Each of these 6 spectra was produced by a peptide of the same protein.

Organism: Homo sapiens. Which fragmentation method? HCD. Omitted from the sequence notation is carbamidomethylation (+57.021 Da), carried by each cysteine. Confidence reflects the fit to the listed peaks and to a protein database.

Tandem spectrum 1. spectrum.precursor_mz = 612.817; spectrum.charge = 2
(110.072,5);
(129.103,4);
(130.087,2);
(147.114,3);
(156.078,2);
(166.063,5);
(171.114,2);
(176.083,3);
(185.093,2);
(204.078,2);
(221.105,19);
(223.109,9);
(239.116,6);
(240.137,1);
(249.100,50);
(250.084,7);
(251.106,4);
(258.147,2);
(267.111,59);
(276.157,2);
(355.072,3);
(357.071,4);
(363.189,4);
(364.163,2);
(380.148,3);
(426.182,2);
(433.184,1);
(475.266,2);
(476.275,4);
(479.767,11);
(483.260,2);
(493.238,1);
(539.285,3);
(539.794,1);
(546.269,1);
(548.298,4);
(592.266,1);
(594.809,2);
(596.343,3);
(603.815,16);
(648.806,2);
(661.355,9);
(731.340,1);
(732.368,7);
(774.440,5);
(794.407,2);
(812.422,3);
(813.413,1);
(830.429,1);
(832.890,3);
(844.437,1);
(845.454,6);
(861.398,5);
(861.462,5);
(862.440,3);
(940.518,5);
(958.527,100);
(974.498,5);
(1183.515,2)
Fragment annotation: H immonium (110.072), y1-H2O (129.103), y1-NH3 (130.087), y1 (147.114), int. LG (171.114), int. PS (185.093), a2 (239.116), b2-H2O (249.100), y2-H2O (258.147), b2 (267.111), y2 (276.157), y3 (363.189), b3 (364.163), b4-H2O (433.184), y4 (476.275), y9++ (479.767), int. PSLGQ (483.260), y10-H2O++ (539.285), b5-H2O (546.269), y10++ (548.298), int. PSLGQL (596.343), parent-H2O++ (603.815), y6 (661.355), y7 (774.440), b8-H2O (844.437), y8 (861.462), b8 (862.440), y9-H2O (940.518), y9 (958.527)
Proposed peptide: EHPSLGQLSEK (99%)

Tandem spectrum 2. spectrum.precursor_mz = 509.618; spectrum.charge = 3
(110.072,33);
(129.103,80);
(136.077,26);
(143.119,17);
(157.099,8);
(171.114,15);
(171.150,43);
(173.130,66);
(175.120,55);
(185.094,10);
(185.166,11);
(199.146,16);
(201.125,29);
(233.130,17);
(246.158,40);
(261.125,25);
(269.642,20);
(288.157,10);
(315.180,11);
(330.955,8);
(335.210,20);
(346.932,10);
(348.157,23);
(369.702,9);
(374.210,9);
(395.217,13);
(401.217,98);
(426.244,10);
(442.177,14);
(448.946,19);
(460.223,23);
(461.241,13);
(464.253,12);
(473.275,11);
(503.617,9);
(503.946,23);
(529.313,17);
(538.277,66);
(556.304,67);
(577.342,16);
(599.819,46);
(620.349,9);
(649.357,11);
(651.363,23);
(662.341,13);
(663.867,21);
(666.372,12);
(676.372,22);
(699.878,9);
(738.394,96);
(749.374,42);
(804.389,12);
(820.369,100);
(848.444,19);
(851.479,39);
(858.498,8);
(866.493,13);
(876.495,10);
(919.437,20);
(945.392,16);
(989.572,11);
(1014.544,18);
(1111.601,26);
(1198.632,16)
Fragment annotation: H immonium (110.072), Y immonium (136.077), int. SP-CO (157.099), int. TV-CO (173.130), y1 (175.120), int. SP (185.094), int. TV (201.125), int. PY-CO (233.130), int. PY (261.125), y4++ (269.642), int. TVS (288.157), int. SPY (348.157), y6++ (369.702), int. PYI (374.210), y3 (401.217), y7++ (426.244), int. SPYI (461.241), parent-H2O+++ (503.617), parent-NH3+++ (503.946), y4 (538.277), y9++ (556.304), y10++ (599.819), y11++ (649.357), y5 (651.363), b6 (676.372), y12++ (699.878), y6 (738.394), y7 (851.479), b8 (876.495), b9 (989.572), y8 (1014.544), y9 (1111.601), y10 (1198.632)
Proposed peptide: KTVSPYISIHPER (99%)

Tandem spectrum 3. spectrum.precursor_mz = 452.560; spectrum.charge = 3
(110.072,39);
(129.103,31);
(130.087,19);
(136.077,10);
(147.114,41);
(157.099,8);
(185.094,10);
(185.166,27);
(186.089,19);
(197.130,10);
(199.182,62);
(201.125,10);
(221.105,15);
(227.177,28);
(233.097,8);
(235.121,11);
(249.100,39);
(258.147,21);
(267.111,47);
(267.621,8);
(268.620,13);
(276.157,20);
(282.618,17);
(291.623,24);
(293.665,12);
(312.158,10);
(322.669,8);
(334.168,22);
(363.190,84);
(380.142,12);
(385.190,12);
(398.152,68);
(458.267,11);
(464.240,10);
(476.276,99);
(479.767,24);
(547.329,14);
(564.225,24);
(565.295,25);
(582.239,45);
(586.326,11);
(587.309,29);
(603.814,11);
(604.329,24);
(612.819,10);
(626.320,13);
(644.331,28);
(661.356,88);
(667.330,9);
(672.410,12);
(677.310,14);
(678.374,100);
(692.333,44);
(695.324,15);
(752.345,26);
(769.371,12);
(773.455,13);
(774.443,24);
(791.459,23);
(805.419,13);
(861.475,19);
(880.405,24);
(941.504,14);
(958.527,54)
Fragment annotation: H immonium (110.072), y1-H2O (129.103), y1-NH3 (130.087), y1 (147.114), int. PS-CO (157.099), int. PS (185.094), int. GQ (186.089), int. SL (201.125), a2 (233.097), int. HP (235.121), int. EH-H2O (249.100), y2-H2O (258.147), int. EH (267.111), y2 (276.157), b5-H2O++ (282.618), b5++ (291.623), y5-H2O++ (293.665), y6-NH3++ (322.669), y3 (363.190), b3-H2O (380.142), b3 (398.152), y4-H2O (458.267), y4 (476.276), y9++ (479.767), b5-H2O (564.225), b5 (582.239), y5-H2O (586.326), y5-NH3 (587.309), y11-H2O++ (603.814), y5 (604.329), y11++ (612.819), y6-NH3 (644.331), y6 (661.356), a6 (667.330), b6-H2O (677.310), b6 (695.324), b7 (752.345), y7 (774.443), y8 (861.475), b8 (880.405), y9-NH3 (941.504), y9 (958.527)
Proposed peptide: MEHPSLGQLSEK (99%)

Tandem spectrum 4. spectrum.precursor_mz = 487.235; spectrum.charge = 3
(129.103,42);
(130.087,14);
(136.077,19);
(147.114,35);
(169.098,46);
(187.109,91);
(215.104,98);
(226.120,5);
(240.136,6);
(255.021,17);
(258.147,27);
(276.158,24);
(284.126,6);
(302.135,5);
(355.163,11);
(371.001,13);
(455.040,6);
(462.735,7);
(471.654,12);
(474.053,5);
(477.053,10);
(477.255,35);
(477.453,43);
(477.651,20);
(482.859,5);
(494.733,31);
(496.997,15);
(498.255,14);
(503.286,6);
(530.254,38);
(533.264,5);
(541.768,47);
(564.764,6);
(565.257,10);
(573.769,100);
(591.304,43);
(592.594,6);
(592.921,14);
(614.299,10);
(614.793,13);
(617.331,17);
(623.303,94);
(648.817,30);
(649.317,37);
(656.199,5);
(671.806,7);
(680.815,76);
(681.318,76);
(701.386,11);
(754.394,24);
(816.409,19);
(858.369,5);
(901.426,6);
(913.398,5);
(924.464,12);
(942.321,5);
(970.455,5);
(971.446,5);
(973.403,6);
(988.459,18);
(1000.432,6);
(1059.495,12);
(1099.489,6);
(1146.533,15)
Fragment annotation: y1-H2O (129.103), y1-NH3 (130.087), y1 (147.114), a2 (187.109), b2 (215.104), y2-H2O (258.147), y2 (276.158), int. DVS-H2O (284.126), int. DVS (302.135), y8-CH4SO++ (462.735), y8++ (494.733), y9-CH4SO++ (498.255), y4 (503.286), y9++ (530.254), y10-CH4SO++ (541.768), y10-H2O++ (564.764), y10-NH3++ (565.257), y10++ (573.769), y11-CH4SO++ (591.304), y11-H2O++ (614.299), y11-NH3++ (614.793), y5 (617.331), y11++ (623.303), y12-CH4SO++ (648.817), y12-CH4SO++ 13C (649.317), y12-H2O++ (671.806), y12++ (680.815), y12++ 13C (681.318), y6 (754.394), y7 (901.426), y8-CH4SO (924.464), y8-H2O (970.455), y8 (988.459), y9 (1059.495), y10 (1146.533)
Proposed peptide: VDVSASM[+15.9949]HNNIEK (99%)

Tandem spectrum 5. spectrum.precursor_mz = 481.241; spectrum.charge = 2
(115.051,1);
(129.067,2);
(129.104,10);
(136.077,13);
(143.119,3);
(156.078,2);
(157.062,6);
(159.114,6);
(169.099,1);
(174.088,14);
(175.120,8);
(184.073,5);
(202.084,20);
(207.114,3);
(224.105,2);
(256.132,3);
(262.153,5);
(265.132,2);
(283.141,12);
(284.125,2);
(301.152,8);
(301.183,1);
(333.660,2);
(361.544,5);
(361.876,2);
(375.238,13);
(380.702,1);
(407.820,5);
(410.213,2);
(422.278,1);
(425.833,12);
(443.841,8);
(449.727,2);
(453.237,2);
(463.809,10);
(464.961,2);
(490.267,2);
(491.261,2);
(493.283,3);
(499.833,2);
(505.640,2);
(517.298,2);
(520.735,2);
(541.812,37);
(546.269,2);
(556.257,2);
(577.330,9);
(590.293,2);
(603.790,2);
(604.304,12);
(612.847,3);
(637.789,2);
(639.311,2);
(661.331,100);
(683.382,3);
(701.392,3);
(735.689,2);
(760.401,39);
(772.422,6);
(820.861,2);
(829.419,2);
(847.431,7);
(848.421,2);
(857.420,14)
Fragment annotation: a2 (174.088), y1 (175.120), b2-H2O (184.073), b2 (202.084), y2 (262.153), b3-H2O (283.141), b3-NH3 (284.125), b3 (301.152), y3 (375.238), y7++ (380.702), y4 (490.267), y5 (604.304), y6 (661.331), y7 (760.401), y8-H2O (829.419), y8 (847.431)
Proposed peptide: NSVGNDLSR (99%)

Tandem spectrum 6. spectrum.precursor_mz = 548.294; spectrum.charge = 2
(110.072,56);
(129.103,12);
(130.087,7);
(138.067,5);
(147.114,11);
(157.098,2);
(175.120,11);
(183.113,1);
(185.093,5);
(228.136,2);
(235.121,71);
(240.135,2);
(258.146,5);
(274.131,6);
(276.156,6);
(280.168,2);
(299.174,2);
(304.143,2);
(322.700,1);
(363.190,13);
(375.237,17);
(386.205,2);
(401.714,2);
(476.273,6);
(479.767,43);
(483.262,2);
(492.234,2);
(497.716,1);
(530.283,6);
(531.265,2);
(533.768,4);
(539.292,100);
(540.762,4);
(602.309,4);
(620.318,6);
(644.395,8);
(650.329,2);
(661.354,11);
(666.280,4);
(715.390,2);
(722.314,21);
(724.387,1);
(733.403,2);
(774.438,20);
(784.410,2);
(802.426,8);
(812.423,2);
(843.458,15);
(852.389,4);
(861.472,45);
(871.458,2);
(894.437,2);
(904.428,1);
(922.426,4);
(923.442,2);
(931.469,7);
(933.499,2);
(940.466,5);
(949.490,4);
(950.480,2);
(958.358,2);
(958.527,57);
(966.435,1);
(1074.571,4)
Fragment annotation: H immonium (110.072), y1-H2O (129.103), y1-NH3 (130.087), y1 (147.114), int. PS-CO (157.098), int. PS (185.093), b2 (235.121), y2-H2O (258.146), y2 (276.156), int. LGQ (299.174), b3-H2O (304.143), y3 (363.190), int. SLGQ (386.205), b8-H2O++ (401.714), y4 (476.273), y9++ (479.767), int. PSLGQ (483.262), parent-H2O++ (539.292), b6-H2O (602.309), b6 (620.318), y6 (661.354), b7-H2O (715.390), b7 (733.403), y7 (774.438), b8-H2O (802.426), y8-H2O (843.458), y8 (861.472), b9-H2O (931.469), y9 (958.527)
Proposed peptide: HPSLGQLSEK (99%)

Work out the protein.
Integrin beta-8 (ITGB8, P26012).

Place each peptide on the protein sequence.
VDVSASMHNNIEK (153-165), NSVGNDLSR (167-175), KTVSPYISIHPER (194-206), MEHPSLGQLSEK (320-331), EHPSLGQLSEK (321-331), HPSLGQLSEK (322-331).

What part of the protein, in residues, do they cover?
A total of 47 of 769 residues (6%).